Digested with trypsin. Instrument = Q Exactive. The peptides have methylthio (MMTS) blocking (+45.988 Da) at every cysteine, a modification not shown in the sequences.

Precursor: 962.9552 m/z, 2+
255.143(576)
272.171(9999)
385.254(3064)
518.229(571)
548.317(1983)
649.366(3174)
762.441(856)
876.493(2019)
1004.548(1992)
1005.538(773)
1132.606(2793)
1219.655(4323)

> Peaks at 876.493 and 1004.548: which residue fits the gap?
The separation is 128.055, consistent with glutamine (Q) at residue mass 128.059.

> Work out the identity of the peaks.
* 255.143 = y2-NH3
* 272.171 = y2
* 385.254 = y3
* 548.317 = y4
* 649.366 = y5
* 762.441 = y6
* 876.493 = y7
* 1004.548 = y8
* 1132.606 = y10

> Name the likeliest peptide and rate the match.
IDTDNM[Oxidation]SGAQNLTYIPR, probability 99%

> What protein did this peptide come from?
Transcription initiation factor IIB (SUA7, P29055), residues 225 to 241.